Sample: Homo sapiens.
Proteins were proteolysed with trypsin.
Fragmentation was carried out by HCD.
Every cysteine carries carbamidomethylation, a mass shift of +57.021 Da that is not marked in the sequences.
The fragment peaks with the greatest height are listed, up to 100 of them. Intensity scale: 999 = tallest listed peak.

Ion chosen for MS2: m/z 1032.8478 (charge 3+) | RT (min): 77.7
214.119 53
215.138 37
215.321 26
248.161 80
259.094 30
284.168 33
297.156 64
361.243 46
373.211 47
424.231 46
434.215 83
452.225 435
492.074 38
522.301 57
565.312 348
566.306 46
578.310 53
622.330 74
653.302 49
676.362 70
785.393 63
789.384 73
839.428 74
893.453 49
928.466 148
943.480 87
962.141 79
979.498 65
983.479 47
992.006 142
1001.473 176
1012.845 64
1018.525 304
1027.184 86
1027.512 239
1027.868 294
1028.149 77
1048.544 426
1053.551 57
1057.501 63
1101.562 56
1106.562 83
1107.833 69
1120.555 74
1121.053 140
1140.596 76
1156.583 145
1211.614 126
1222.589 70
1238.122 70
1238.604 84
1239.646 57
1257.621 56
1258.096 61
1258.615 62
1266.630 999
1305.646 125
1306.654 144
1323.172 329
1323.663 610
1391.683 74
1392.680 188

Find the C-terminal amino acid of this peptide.
Lysine (K)

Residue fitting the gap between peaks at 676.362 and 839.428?
A difference of 163.066 is observed; it matches tyrosine (Y), residue mass 163.063.

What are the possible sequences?
(+43.01)-GITHIGYTDLPSRMATQASTLYSNNITK
Confidence: 0.90

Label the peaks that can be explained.
214.12  b2+
215.14  internal-IT
248.16  y2+
297.16  b3-H2O+
361.24  y3+
373.21  internal-ASTL
424.23  a4+
434.22  b4-H2O+
452.23  b4+
565.31  b5+
622.33  b6+
676.36  y6+
785.39  b7+
839.43  y7+
943.48  b17++
983.48  y18-NH3++
992.01  y18++
1001.47  b9+
1027.18  parent-NH3+++
1027.51  parent-NH3+++ 13C
1048.54  y19++
1053.55  y9+
1120.56  b21-H2O++
1121.05  b21-NH3++
1140.60  y10+
1156.58  y21++
1211.61  b11+
1238.12  y22++
1257.62  y23-H2O++
1258.10  y23-NH3++
1266.63  y23++
1323.17  y24++
1323.66  y24++ 13C
1391.68  y25++

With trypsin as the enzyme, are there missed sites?
1, after R13.

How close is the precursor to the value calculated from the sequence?
The theoretical m/z is 1032.8521, which gives an error of -4.2 ppm.

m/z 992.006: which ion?
For m/z 992.006, the assignment is y18++: the last 18 residues (PSRMATQASTLYSNNITK), charge 2+.

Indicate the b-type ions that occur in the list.
b2, b4, b5, b6, b7, b9, b11 and b17.